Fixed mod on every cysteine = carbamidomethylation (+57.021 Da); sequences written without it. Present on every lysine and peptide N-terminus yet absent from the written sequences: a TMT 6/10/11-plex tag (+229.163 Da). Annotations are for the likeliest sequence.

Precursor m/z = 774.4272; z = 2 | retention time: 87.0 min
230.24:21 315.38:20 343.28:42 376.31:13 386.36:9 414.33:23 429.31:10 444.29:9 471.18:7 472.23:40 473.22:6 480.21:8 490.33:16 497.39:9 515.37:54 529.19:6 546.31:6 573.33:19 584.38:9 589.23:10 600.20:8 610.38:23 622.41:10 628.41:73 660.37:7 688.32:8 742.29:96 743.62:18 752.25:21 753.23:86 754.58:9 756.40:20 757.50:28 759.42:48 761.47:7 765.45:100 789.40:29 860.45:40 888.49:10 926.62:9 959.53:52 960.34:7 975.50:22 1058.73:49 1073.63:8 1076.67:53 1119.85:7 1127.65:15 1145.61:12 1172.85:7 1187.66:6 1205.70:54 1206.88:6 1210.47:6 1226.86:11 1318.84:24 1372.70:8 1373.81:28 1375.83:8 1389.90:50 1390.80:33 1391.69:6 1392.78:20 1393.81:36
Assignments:
* 490.33 = y4
* 589.23 = y5
* 688.32 = y6
* 759.42 = y7
* 888.49 = y8
* 975.50 = y9
* 1076.67 = y10
* 1205.70 = y11
* 343.28 = b1
* 472.23 = b2
* 573.33 = b3
* 660.37 = b4
* 789.40 = b5
* 860.45 = b6
* 959.53 = b7
* 1058.73 = b8
* 1145.61 = b9
* 1373.81 = b11
* 1187.66 = y11-H2O
* 1127.65 = b9-H2O
* 315.38 = a1
* 444.29 = a2
* 761.47 = a5
* 765.45 = precursor-H2O(2+)
* 960.34 = b7+i
* 1206.88 = y11+i
Proposed peptides: {"LETSEAVVSVER": "99%"}
Theoretical neutral mass: 1546.8405 Da; Mass error: -0.4 ppm; Bonds covered: 10 of 11; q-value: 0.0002; Source protein: LicD/FKTN/FKRP nucleotidyltransferase domain-containing protein (PAPYR_8571, A0ABQ8UG19); Residues: 214-225; Organism: Paratrimastix pyriformis; Residues whose order the peaks leave open: V10-E11

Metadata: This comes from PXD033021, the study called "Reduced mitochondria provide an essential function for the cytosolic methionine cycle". Sample origin: Paratrimastix pyriformis. Sample details: material: cells; tmt channels: differential centrifugation subcellular fractions (LOPIT). Digestion of the proteins employed trypsin. The instrument was Orbitrap Fusion, and the fragmentation method was CID. Fragments were measured at unit resolution, so match them within 0.5 m/z.